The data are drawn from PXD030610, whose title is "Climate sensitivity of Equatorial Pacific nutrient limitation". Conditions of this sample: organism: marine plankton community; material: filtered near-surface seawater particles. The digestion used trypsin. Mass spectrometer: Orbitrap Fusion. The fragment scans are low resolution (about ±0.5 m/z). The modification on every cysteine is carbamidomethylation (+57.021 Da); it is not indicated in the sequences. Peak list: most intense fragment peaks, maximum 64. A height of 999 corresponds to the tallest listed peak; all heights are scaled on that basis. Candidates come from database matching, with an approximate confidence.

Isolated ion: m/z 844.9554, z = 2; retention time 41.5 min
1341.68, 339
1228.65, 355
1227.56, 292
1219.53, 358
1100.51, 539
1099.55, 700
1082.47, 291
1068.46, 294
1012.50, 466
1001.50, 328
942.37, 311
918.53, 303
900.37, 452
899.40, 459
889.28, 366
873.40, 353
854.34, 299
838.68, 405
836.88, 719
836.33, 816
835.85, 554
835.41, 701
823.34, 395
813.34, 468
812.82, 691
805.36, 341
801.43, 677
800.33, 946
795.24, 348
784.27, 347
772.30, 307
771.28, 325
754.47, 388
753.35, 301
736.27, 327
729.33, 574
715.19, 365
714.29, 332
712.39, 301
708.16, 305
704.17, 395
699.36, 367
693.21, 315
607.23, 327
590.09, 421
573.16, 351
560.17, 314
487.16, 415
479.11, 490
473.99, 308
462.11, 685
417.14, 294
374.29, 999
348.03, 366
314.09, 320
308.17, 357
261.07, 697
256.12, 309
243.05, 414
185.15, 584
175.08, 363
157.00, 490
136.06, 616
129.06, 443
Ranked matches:
* SPYNQSLVANQLINK	50%
* SPYNQSLVANQIINK	50%
These differ only by I and L, which have the same mass.
Precursor neutral mass: 1687.896 Da
Matched peaks under the best match: 374.29 -> y3, 800.33 -> y7, 1099.55 -> y10, 261.07 -> y2, 462.11 -> b4, 136.06 -> imm(Y), 185.15 -> b2, 729.33 -> y6, 835.85 -> parent-H2O^2, 1100.51 -> y10 M+1, 157.00 -> a2, 1012.50 -> y9, 899.40 -> y8, 129.06 -> y1-H2O, 590.09 -> b5, 487.16 -> y4, 243.05 -> y2-H2O, 348.03 -> b3, 889.28 -> b8, 573.16 -> b5-NH3, 1341.68 -> y12, 942.37 -> b9-H2O, 1227.56 -> y11, 1082.47 -> y10-NH3